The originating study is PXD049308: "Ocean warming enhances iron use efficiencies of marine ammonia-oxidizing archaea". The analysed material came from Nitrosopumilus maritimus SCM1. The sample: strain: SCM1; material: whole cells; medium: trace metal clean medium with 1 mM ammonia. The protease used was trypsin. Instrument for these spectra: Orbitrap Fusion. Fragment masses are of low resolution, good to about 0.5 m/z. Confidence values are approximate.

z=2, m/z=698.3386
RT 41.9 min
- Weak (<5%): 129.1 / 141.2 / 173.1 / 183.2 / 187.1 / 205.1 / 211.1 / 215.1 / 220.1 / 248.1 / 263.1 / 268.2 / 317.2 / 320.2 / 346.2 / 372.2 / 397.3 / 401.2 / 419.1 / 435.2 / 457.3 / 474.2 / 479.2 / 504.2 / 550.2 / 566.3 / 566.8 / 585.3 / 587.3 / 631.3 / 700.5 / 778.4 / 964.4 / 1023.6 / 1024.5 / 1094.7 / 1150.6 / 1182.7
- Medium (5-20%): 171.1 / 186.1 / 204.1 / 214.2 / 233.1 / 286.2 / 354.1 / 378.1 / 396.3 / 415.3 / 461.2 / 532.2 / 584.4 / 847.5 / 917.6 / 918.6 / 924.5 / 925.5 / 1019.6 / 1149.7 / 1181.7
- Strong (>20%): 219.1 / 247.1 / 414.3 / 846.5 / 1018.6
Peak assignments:
ion	m/z
y2	204.1
y3	317.2
y4	414.3
y6	584.4
y8	846.5
y9	917.6
y10	1018.6
y11	1149.7
b2	247.1
b3	378.1
b4	479.2
b5	550.2
y1-H2O	129.1
y2-H2O	186.1
y4-H2O	396.3
b4-H2O	461.2
b5-H2O	532.2
b9-H2O	964.4
a2	219.1
y4 13C	415.3
y6 13C	585.3
y8 13C	847.5
y9 13C	918.6
y10 13C	1019.6
y11 13C	1150.6
Top candidate: DMMTAFDGIPLGK
How sure: 0.99
Elemental formula: C61H98N14O19S2
Precursor error: +3.8 ppm
Intensity explained: 70%
Bonds covered: 8 of 12
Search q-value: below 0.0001
Species: Nitrosopumilus maritimus
Neutral mass: 1394.663 Da
Residues whose order the peaks leave open: D1-M2, F6-D7, G8-I9, G12-K13